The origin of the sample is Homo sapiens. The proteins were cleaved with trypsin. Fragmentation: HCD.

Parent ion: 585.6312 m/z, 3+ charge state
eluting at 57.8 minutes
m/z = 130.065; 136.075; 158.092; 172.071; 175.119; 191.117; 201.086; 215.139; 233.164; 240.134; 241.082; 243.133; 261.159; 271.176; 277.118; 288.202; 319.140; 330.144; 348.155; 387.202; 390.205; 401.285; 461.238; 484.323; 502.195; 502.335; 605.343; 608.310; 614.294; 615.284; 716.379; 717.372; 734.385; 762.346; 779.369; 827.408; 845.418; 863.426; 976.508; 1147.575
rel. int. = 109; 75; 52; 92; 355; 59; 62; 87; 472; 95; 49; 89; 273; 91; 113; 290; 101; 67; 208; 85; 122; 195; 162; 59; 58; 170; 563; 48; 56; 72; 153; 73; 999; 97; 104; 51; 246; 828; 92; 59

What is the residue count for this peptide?
The peptide is 15 residues long.

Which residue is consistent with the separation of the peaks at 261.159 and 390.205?
Taking the difference yields 129.046, in agreement with glutamate (E), residue mass 129.043.

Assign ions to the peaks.
175.119 (y1 +R), 288.202 (y2 +L), 401.285 (y3 +I), 502.335 (y4 +T), 605.343 (y5 +C), 734.385 (y6 +E), 863.426 (y7 +E), 976.508 (y8 +I), 1147.575 (y10 +GN), 261.159 (b2 +LF), 390.205 (b3 +E), 461.238 (b4 +A), 608.310 (b5 +F), 779.369 (b7 +GN), 158.092 (y1-NH3), 271.176 (y2-NH3), 484.323 (y4-H2O), 716.379 (y6-H2O), 845.418 (y7-H2O), 762.346 (b7-NH3), 233.164 (a2), 172.071 (internal GN), 201.086 (internal EA), 215.139 (internal TI), 243.133 (internal IE), 277.118 (internal FE), 319.140 (internal FGN), 330.144 (internal FEA-H2O), 348.155 (internal FEA)

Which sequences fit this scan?
LFEAFGNIEECTILR
ID confidence: 99%
Could also be: n/a

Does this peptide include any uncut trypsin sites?
Zero missed sites.

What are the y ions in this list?
y1, y2, y3, y4, y5, y6, y7, y8 and y10.

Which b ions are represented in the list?
b2, b3, b4, b5 and b7.